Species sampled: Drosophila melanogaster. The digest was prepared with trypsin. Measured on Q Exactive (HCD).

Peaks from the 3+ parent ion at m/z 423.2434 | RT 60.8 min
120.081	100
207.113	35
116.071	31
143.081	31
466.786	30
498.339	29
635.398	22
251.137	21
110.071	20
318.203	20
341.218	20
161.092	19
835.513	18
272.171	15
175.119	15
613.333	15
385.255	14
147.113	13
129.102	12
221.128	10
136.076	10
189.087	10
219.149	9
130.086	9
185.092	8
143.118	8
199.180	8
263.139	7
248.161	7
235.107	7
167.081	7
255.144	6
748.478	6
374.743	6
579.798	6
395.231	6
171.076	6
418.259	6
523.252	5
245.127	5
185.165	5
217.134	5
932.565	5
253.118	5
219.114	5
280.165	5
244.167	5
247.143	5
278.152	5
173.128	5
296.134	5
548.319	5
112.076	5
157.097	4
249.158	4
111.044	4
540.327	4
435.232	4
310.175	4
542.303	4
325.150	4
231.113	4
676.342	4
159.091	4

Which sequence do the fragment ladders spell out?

The 3+ precursor ion, m/z 423.2434, has neutral mass 1266.708 Da.

y series, read from the C-terminus, starting from water plus a proton (19.018):
y1 175.119: +156.101 = R
y2 272.171: +97.052 = P
y3 385.255: +113.084 = L/I
y4 498.339: +113.084 = L/I
y5 635.398: +137.059 = H
y6 748.478: +113.080 = L/I
y7 835.513: +87.035 = S
y8 932.565: +97.052 = P
Step from the final y ion to the whole peptide (MH+): 335.15 = residues not identified by this step

From these steps alone: (335.15 Da)PSLHLLPR. L is written for L/I.

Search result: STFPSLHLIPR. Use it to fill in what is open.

STF accounts for the 335.15 gap (calc. 335.148).
Total: 1266.708 Da calculated, 1266.708 Da from the precursor.

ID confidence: 0.99
Peak assignments: 110.071 Imm-H | 120.081 Imm-F | 157.097 int PS-CO | 161.092 a2 | 167.081 int PS-H2O | 171.076 b2-H2O | 175.119 y1 | 185.092 int PS | 189.087 b2 | 217.134 int FP-CO | 245.127 int FP | 255.144 y2-NH3 | 272.171 y2 | 318.203 y5²⁺ | 374.743 y6²⁺ | 385.255 y3 | 418.259 y7²⁺ | 435.232 int PSLH | 466.786 y8²⁺ | 498.339 y4 | 540.327 y9²⁺ | 548.319 int PSLHL | 635.398 y5 | 748.478 y6 | 835.513 y7 | 932.565 y8